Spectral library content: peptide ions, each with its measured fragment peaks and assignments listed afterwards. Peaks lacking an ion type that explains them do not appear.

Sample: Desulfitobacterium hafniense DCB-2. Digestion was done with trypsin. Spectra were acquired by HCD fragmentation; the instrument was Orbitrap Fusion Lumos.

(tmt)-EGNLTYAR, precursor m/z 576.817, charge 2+
102.055 15 immonium E
136.076 41 immonium Y
158.093 17 y1-NH3
175.120 88 y1
229.130 11 y2-NH3
230.171 100 cleaved tag
331.219 19 a1
359.215 15 b1
392.195 9 y3-NH3
530.281 39 b3
615.371 14 a4
643.365 33 b4
726.402 12 b5-H2O
744.412 35 b5
794.419 15 y7
879.484 10 a6
907.475 20 b6
978.520 9 b7
Probability: 0.99

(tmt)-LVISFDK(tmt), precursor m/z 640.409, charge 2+
120.081 9 immonium F
230.171 100 cleaved tag
315.261 22 a1
343.256 44 b1
376.277 60 y1
414.329 9 a2
442.325 45 b2
491.305 6 y2
527.415 5 a3
555.409 16 b3
621.347 8 y3-NH3
624.432 4 b4-H2O
631.403 13 precursor-H2O 2+
638.373 10 y3
642.441 10 b4
725.406 31 y4
838.491 25 y5
904.537 21 b6
937.558 20 y6
Probability: 0.99

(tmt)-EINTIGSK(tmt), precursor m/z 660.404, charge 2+
228.135 4 int. IN
230.171 100 cleaved tag
331.219 43 a1
359.215 48 b1
376.278 18 y1
444.304 8 a2
463.310 12 y2
472.299 15 b2
520.332 33 y3
558.348 5 a3
586.343 23 b3
633.417 8 y4
669.379 6 b4-H2O
687.391 25 b4
734.466 8 y5
772.479 6 a5
782.462 3 b5-H2O
800.475 9 b5
831.479 3 y6-NH3
848.506 9 y6
857.498 6 b6
944.530 5 b7
961.592 10 y7
Probability: 0.99